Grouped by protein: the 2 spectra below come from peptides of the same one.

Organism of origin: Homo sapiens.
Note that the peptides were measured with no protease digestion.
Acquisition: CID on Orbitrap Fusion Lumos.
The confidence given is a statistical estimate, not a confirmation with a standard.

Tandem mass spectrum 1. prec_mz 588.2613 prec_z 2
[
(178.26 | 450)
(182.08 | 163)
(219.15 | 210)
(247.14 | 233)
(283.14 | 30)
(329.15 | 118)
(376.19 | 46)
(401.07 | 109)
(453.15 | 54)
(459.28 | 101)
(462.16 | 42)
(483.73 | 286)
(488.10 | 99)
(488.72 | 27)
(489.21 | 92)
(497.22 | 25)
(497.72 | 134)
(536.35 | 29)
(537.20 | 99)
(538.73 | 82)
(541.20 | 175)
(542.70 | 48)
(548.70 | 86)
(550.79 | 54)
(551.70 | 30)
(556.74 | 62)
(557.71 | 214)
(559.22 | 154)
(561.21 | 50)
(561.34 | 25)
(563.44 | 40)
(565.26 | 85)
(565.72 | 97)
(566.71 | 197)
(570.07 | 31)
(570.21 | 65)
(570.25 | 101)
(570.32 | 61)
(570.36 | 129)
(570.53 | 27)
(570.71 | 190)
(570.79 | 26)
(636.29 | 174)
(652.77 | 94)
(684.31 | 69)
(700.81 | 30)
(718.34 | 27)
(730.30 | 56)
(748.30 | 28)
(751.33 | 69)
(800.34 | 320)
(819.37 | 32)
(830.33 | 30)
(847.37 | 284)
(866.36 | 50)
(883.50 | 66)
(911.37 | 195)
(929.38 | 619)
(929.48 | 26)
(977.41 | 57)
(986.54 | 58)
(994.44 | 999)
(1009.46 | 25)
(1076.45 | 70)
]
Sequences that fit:
- VFEGNHYFY (0.99)
Annotation: y1 (182.08), a2 (219.15), b2 (247.14), y2 (329.15), b3 (376.19), b8-H2O++ (488.72), b8-NH3++ (489.21), b8++ (497.72), y8++ (538.73), b6 (684.31), y6 (800.34), b7 (847.37), y7-H2O (911.37), y7 (929.38), b8-NH3 (977.41), b8 (994.44), y8 (1076.45)

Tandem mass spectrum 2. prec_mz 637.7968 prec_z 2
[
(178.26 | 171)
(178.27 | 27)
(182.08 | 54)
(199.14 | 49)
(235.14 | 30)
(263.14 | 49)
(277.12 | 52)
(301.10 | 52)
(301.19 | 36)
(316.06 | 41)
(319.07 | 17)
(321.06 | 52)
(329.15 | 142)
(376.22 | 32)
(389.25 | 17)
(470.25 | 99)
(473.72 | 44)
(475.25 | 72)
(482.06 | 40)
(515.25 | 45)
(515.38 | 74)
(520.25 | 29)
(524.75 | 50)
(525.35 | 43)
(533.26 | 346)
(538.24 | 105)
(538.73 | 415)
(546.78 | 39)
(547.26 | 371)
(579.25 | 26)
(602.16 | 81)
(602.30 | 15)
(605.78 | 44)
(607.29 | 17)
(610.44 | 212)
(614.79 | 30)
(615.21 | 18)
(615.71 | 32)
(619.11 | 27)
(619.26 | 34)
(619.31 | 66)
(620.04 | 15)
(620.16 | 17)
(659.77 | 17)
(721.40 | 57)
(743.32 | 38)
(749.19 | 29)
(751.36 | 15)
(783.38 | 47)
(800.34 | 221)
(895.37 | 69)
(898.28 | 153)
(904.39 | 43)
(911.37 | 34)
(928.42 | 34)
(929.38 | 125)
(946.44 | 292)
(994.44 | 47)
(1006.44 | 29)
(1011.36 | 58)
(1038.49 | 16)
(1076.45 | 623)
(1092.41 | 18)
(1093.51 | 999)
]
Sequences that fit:
- VVFEGNHYFY (0.99)
Annotation: y1 (182.08), b2 (199.14), int(FE) (277.12), y2 (329.15), b8++ (473.72), b4 (475.25), y8++ (538.73), b9++ (547.26), y9-H2O++ (579.25), y5 (743.32), b7 (783.38), y6 (800.34), y7-H2O (911.37), y7 (929.38), b8 (946.44), y8 (1076.45), b9 (1093.51)

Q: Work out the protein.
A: Dolichyl-diphosphooligosaccharide--protein glycosyltransferase subunit 1 (RPN1, P04843).

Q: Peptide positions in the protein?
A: VVFEGNHYFY (154-163), VFEGNHYFY (155-163).

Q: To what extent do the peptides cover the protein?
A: The peptides cover 10 of the 607 residues, i.e. 2%.